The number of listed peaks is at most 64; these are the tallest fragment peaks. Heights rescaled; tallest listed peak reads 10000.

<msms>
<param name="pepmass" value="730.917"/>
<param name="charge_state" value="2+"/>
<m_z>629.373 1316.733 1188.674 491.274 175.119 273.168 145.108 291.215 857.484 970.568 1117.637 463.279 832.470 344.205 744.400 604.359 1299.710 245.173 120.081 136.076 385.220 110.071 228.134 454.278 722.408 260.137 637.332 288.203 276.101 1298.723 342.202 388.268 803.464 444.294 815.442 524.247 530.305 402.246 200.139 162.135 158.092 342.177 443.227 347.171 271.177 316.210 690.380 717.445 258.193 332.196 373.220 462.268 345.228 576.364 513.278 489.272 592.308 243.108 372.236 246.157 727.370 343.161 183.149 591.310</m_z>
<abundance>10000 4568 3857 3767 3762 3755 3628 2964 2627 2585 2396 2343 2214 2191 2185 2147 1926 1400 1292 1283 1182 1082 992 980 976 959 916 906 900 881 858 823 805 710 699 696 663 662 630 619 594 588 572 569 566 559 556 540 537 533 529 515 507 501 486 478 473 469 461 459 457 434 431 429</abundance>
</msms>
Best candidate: (itraq4)-QAFLLDVQNIR, high, 99%
PTMs: an iTRAQ 4-plex tag on the N-terminus; Elemental formula: C63[13C]3H109N18[15N]O18; Explained intensity: 71%; Cleavages seen: 10 of 10; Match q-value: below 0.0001; Protein's organism: Mus musculus
Fragment annotation:
175.119 → y1+ +R
288.203 → y2+ +I
402.246 → y3+ +N
530.305 → y4+ +Q
629.373 → y5+ +V
744.400 → y6+ +D
857.484 → y7+ +L
970.568 → y8+ +L
1117.637 → y9+ +F
1188.674 → y10+ +A
273.168 → b1+ +(itraq4)-Q
344.205 → b2+ +A
491.274 → b3+ +F
604.359 → b4+ +L
717.445 → b5+ +L
832.470 → b6+ +D
158.092 → y1-NH3+
271.177 → y2-NH3+
385.220 → y3-NH3+
513.278 → y4-NH3+
727.370 → y6-NH3+
815.442 → b6-NH3+
245.173 → a1+
316.210 → a2+
463.279 → a3+
576.364 → a4+
722.408 → precursor-NH3++
200.139 → internal VQ-CO
228.134 → internal VQ
243.108 → internal QN
332.196 → internal AFL
342.177 → internal VQN
342.202 → internal LLD
343.161 → internal DVQ
489.272 → internal FLLD
120.081 → F immonium
145.108 → cleaved tag

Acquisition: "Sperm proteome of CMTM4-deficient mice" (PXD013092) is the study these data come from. The origin of the sample is Mus musculus. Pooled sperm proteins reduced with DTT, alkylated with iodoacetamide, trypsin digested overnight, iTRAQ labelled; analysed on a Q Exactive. Conditions of this sample: material: sperm; itraq mix: Cmtm4 knockout and wild type. The peptides result from digestion with trypsin. MS used: Q Exactive.